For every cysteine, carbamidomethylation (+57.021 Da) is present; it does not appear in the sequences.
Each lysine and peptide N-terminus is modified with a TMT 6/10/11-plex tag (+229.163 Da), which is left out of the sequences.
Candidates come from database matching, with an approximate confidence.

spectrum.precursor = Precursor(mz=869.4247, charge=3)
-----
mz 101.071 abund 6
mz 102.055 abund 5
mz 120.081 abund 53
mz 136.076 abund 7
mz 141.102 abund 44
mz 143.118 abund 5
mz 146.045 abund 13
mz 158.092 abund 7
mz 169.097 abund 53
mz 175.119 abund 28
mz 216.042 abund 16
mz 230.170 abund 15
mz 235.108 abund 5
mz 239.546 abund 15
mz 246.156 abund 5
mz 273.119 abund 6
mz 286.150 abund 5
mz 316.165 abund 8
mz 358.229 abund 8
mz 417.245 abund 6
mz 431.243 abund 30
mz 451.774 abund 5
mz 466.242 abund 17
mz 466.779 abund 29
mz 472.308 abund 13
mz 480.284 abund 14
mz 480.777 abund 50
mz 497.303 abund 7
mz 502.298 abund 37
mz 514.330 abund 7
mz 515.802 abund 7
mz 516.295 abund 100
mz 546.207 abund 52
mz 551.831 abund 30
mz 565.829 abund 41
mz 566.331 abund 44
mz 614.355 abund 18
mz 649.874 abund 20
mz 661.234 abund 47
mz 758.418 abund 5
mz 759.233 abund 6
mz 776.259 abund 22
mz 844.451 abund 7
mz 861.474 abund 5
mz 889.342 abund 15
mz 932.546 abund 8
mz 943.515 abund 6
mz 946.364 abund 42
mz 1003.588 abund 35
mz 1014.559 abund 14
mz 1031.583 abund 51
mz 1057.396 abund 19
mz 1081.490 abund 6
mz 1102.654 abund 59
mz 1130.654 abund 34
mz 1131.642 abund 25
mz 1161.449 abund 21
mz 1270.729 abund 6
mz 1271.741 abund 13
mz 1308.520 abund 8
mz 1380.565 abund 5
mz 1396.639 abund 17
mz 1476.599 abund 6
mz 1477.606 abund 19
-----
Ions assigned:
516.30: b7^2
1102.65: a8
120.08: imm F
169.10: int PA
546.21: y4
1031.58: b7
480.78: b6^2
661.23: y5
566.33: b8^2 iso1
141.10: int PA-CO
946.36: y8
565.83: b8^2
1003.59: a7
1130.65: b8
431.24: b5^2
175.12: y1
776.26: y6
1161.45: y10
649.87: b10^2
1057.40: y9-NH3
614.36: b9^2
216.04: imm Y(ph)
889.34: y7
230.17: intact tag
1014.56: b7-NH3
1308.52: y11
316.17: int PAF
358.23: b1
844.45: b5-NH3
136.08: imm Y
514.33: b2
158.09: y1-NH3
497.30: b2-NH3
943.52: b6-NH3
273.12: int SQG
101.07: imm Q
759.23: y6-NH3
235.11: int FS
861.47: b5
286.15: y3-NH3
758.42: b12-NH3^2
246.16: y2
ID: QRPYSVAVPAFSQGLDDY[+79.9663]GAR
Estimated probability: 99%
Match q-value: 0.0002
Protein match: BAR/IMD domain-containing adapter protein 2 (BAIAP2, Q9UQB8)

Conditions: The sample is from Homo sapiens. Sample details: material: epithelial cells; health: HER2-positive breast cancer; extract: phosphotyrosine immunoprecipitation and IMAC phosphopeptide enrichment. Proteins were digested with trypsin. Tandem mass spectra were obtained on Q Exactive by means of HCD fragmentation.